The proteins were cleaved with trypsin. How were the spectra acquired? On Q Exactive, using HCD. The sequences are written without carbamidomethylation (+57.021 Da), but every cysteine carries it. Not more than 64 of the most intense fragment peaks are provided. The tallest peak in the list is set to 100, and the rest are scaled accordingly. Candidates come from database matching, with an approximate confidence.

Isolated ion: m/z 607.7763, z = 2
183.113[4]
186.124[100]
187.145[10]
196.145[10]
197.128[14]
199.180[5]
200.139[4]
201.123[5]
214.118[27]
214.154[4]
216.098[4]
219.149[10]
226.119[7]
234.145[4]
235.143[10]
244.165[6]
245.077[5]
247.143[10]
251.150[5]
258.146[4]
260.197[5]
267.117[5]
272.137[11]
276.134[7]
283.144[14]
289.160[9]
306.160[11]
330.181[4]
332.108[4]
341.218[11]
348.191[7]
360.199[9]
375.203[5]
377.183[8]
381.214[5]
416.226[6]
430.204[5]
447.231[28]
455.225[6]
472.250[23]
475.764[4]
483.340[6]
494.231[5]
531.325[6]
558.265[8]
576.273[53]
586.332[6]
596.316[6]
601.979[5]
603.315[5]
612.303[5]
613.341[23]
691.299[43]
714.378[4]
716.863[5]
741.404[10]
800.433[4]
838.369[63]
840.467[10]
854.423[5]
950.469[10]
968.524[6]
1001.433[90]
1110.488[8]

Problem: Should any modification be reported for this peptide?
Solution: Nope.

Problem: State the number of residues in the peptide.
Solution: 11 amino acid residues.

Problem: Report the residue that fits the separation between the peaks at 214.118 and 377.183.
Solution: Measured gap 163.065 versus residue mass 163.063: a match to tyrosine (Y).

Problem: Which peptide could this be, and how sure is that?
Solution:
* NVYFDESAGGR, 0.99

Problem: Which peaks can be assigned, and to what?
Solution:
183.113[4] [unassigned]
186.124[100] [a2]
187.145[10] [unassigned]
196.145[10] [unassigned]
197.128[14] [unassigned]
199.180[5] [unassigned]
200.139[4] [unassigned]
201.123[5] [unassigned]
214.118[27] [b2]
214.154[4] [unassigned]
216.098[4] [int. SAG]
219.149[10] [unassigned]
226.119[7] [unassigned]
234.145[4] [unassigned]
235.143[10] [unassigned]
244.165[6] [unassigned]
245.077[5] [int. DE]
247.143[10] [unassigned]
251.150[5] [unassigned]
258.146[4] [unassigned]
260.197[5] [unassigned]
267.117[5] [unassigned]
272.137[11] [y3-17]
276.134[7] [unassigned]
283.144[14] [unassigned]
289.160[9] [y3]
306.160[11] [unassigned]
330.181[4] [unassigned]
332.108[4] [int. DES]
341.218[11] [unassigned]
348.191[7] [unassigned]
360.199[9] [y4]
375.203[5] [unassigned]
377.183[8] [b3]
381.214[5] [unassigned]
416.226[6] [unassigned]
430.204[5] [y5-17]
447.231[28] [y5]
455.225[6] [unassigned]
472.250[23] [unassigned]
475.764[4] [unassigned]
483.340[6] [unassigned]
494.231[5] [unassigned]
531.325[6] [unassigned]
558.265[8] [y6-18]
576.273[53] [y6]
586.332[6] [unassigned]
596.316[6] [unassigned]
601.979[5] [unassigned]
603.315[5] [unassigned]
612.303[5] [unassigned]
613.341[23] [unassigned]
691.299[43] [y7]
714.378[4] [unassigned]
716.863[5] [unassigned]
741.404[10] [unassigned]
800.433[4] [unassigned]
838.369[63] [y8]
840.467[10] [unassigned]
854.423[5] [unassigned]
950.469[10] [unassigned]
968.524[6] [unassigned]
1001.433[90] [y9]
1110.488[8] [unassigned]